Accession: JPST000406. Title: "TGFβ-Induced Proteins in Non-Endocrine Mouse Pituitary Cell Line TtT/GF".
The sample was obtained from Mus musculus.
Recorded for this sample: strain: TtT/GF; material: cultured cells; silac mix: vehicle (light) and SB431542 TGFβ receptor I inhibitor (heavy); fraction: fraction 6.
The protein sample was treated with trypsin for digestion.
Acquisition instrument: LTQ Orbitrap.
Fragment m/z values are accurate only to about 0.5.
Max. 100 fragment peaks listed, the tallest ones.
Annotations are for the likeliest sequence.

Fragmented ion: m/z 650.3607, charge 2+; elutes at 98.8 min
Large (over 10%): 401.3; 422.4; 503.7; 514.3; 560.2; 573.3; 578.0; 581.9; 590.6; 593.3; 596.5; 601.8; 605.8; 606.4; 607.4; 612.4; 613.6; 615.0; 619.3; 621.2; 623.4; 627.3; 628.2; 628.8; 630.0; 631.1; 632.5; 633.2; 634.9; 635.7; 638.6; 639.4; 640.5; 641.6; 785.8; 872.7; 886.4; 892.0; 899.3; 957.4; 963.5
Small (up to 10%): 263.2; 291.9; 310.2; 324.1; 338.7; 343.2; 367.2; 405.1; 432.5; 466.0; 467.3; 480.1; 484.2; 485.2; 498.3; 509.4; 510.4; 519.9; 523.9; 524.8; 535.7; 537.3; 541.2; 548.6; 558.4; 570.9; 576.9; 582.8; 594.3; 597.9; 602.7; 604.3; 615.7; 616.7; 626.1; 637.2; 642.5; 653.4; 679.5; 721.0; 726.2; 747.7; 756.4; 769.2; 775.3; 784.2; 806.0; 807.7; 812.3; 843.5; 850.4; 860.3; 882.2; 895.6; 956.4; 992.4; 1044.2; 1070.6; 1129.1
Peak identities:
401.3 → y3
514.3 → y4
627.3 → y5
726.2 → y6
886.4 → y7
957.4 → y8
1070.6 → y9
343.2 → b3
899.3 → b8
769.2 → b7-NH3
641.6 → p-H2O++
Top hit: DNIAC[Carbamidomethyl]VILTFK[Label:13C(6)]
Posterior probability: 0.90
Mods: carbamidomethylation on C5 and a heavy SILAC label on K11
Theoretical neutral mass: 1298.7000 Da
Intensity explained: 14%
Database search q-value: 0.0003
Measured neutral mass: 1298.707 Da
Residues whose order the peaks leave open: D1-N2, T9-K11